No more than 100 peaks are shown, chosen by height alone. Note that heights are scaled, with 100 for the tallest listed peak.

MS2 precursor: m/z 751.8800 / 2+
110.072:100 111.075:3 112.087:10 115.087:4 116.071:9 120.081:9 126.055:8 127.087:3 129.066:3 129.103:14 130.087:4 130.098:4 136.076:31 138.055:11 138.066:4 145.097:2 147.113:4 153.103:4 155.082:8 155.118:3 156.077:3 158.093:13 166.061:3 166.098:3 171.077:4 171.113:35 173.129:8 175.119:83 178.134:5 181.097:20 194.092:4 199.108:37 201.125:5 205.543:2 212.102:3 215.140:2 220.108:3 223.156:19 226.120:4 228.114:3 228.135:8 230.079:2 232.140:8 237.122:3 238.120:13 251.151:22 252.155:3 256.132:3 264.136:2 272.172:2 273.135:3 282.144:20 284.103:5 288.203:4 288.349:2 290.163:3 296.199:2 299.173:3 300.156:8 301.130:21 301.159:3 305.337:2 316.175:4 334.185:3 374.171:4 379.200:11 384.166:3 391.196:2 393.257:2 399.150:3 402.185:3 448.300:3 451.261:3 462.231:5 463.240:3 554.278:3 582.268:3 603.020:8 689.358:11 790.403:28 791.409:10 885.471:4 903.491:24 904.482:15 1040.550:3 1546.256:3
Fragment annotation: H immonium at 110.072, H immonium iso1 at 111.075, R-NH3 immonium at 112.087, Y immonium at 136.076, y1-NH3 at 158.093, a2 at 171.113, int TV-CO at 173.129, y1 at 175.119, b2-H2O at 181.097, b2 at 199.108, int TV at 201.125, int LT at 215.140, int HL-CO at 223.156, int VQ at 228.135, int HL at 251.151, int HL iso1 at 252.155, int YH-CO at 273.135, b3-H2O at 282.144, int VQA at 299.173, b3 at 300.156, int YH at 301.130, b3 iso1 at 301.159, y3-NH3 at 374.171, y3 at 391.196, y4 at 462.231, b5-H2O at 582.268, y6 at 689.358, y7 at 790.403, y7 iso1 at 791.409, y8 at 903.491, y9 at 1040.550
Match: TPTYHLTVQATDR
Estimated confidence: high, 90%
Competing matches: none close
Formula: C65H103N19O22
Monoisotopic mass: 1501.7525 Da
Precursor error: -4.7 ppm
Bond coverage: 9 of 12
Source protein: Protocadherin Fat 4 (FAT4, Q6V0I7)
Taxon: Homo sapiens
Neutral mass: 1501.745 Da
Order not shown by the fragments: T1-P2, V8-Q9, T11-D12

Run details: This sample is of Homo sapiens origin. Conditions of this sample: material: urinary exosomes. Digest: trypsin. Peptide fragmentation: HCD.